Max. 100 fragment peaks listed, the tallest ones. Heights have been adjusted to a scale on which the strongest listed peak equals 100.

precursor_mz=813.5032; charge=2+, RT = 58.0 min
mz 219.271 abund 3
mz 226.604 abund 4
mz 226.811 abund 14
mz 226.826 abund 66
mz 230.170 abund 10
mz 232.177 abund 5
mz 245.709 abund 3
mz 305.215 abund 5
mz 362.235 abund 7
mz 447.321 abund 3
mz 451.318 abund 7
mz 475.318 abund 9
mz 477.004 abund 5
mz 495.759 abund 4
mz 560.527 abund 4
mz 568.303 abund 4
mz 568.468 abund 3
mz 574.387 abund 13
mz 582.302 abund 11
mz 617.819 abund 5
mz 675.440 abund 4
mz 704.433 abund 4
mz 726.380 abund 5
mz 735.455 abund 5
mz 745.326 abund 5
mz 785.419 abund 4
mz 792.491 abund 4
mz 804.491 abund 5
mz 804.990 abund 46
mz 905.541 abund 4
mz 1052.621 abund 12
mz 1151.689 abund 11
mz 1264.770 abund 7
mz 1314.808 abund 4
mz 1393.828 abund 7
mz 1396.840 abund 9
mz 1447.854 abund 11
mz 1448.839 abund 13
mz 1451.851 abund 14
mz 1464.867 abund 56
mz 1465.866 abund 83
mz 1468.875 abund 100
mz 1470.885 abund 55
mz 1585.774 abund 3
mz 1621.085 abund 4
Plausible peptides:
* (tmtpro)-GLVTMVNK(tmtpro)R | 99%
Theoretical neutral mass: 1624.9944 Da
Error: -1.6 ppm
Explained intensity: 20%
Cleavages seen: 5 of 8
Protein match: Small ribosomal subunit protein uS15 (rpsO, Q6MMS3)
Protein's organism: Bdellovibrio bacteriovorus
Order not shown by the fragments: M5-V6, N7-R9
Marked peaks:
tag ion	305.215
b1	362.235
a2	447.321
b2	475.318
b3	574.387
b4	675.440
y3-NH3	704.433
prec-H2O 2+	804.491
prec-NH3 2+	804.990
b6	905.541
y6	1052.621
y7	1151.689
y8	1264.770

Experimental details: Source species: Bdellovibrio bacteriovorus HD100. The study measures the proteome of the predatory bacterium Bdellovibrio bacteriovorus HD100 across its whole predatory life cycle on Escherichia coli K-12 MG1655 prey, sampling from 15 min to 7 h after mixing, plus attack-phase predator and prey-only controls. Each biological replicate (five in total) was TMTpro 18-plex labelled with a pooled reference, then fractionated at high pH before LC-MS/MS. Recorded for this sample: strain: HD100 and K-12 MG1655; material: cell pellet; genotype: wild type; medium: Ca/HEPES buffer. The digest was prepared with trypsin. Mass spectrometer: Orbitrap Fusion Lumos.